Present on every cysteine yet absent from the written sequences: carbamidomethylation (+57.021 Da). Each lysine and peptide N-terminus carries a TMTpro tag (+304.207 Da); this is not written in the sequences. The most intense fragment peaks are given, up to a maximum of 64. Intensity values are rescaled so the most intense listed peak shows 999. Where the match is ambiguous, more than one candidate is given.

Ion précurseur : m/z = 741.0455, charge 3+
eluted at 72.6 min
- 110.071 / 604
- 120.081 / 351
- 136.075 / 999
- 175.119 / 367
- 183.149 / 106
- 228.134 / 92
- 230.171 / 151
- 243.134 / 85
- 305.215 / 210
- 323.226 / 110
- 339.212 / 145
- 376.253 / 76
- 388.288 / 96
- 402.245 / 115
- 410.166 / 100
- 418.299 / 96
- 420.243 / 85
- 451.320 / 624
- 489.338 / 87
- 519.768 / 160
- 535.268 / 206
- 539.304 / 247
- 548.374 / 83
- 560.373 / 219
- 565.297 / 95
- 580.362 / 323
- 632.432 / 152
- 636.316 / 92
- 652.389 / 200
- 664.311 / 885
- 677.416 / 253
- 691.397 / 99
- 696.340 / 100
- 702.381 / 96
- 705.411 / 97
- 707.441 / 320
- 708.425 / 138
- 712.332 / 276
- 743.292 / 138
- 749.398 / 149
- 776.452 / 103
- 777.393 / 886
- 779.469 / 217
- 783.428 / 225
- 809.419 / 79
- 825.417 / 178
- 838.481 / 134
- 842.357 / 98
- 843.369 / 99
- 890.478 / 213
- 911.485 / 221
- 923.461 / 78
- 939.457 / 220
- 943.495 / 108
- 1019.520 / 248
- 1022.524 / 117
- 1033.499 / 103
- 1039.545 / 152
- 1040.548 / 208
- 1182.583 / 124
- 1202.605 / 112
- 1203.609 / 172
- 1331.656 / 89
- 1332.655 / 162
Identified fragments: Imm-H 110.07, Imm-Y 136.08, y1+ 175.12, int(NL) 228.13, int(EI) 243.13, intact tag 305.22, y3+ 402.25, b1+ 420.24, b2+ 535.27, y4+ 539.30, a3+ 636.32, y5+ 652.39, b3+ 664.31, a4+ 749.40, b4+ 777.39, y6+ 783.43, b5+ 890.48, y7+ 911.49, b6+ 1019.52, y8-NH3+ 1022.52, y8+ 1039.55, b7+ 1182.58, y9+ 1202.61, y10+ 1331.66
Candidates:
* DDEIIEYQQMLHNLR - very strong, 99%
Mods: only the fixed ones | Chemical formula: C90[13C]7H154N24[15N]2O31S | Monoisotopic mass: 2220.1170 Da | Matched intensity: 51% | Bonds covered: 13 of 14 | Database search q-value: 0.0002 | Source protein: Centrosomal protein of 290 kDa (CEP290, O15078) | Protein positions: 321-335 | Protein's organism: Homo sapiens | Neutral mass: 2220.115 Da

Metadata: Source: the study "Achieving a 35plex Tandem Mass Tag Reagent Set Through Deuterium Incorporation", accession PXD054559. The sample was sourced from Homo sapiens. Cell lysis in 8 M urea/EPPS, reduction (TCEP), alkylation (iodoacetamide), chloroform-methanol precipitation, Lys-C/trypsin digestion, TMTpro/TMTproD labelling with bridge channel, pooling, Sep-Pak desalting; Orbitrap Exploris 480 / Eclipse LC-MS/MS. Sample details: material: cells. The digesting enzyme was trypsin. Fragmentation | HCD.